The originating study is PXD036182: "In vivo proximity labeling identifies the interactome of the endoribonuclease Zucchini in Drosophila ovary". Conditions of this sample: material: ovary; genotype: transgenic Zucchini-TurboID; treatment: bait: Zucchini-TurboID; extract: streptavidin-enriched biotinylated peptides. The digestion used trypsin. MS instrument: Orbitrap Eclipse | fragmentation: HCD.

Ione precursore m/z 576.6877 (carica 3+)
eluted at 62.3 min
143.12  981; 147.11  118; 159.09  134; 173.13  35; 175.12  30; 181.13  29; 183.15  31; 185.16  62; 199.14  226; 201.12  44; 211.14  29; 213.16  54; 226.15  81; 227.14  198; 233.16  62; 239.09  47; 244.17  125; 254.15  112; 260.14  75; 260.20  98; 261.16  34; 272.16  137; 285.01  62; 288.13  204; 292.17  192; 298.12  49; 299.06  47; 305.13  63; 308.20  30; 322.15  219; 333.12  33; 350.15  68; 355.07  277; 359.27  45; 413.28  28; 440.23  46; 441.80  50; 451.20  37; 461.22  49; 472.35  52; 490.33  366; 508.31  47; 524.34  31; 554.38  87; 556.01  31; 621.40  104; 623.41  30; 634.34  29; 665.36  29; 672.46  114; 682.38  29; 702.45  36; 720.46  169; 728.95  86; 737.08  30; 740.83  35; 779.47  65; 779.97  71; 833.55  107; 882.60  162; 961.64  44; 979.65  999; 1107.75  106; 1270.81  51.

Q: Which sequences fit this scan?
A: (cam)-LTWYKPPLTVLVIK, 85% or something else, 15%

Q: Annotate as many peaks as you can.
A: 147.11 y1, 260.20 y2, 359.27 y3, 472.35 y4, 672.46 y6, 882.60 y8, 441.80 y8++, 979.65 y9, 490.33 y9++, 1107.75 y10, 554.38 y10++, 1270.81 y11, 728.95 y12++, 779.47 y13++, 272.16 b2, 961.64 y9-H2O, 254.15 b2-H2O, 440.23 b3-H2O, 143.12 a1, 244.17 a2, 173.13 int. TV-CO, 183.15 int. PL-CO, 185.16 int. VL-CO, 201.12 int. TV, 211.14 int. PL, 213.16 int. VL, 226.15 int. KP, 260.14 int. TW-CO, 288.13 int. TW, 292.17 int. YK, 308.20 int. PPL, 322.15 int. WY-CO, 350.15 int. WY, 413.28 int. TVLV, 451.20 int. TWY, 508.31 int. PPLTV, 524.34 int. PLTVL, 621.40 int. PPLTVL, 623.41 int. PLTVLV, 159.09 imm. W, 779.97 y13++ isotope

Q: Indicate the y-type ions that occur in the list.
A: y1, y2, y3, y4, y6, y8, y9, y10, y11, y12 and y13.

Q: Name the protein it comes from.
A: NAD(+) kinase (Nadk1a, Q6IDH2), residues 146 to 159 (shared; other genes: 1).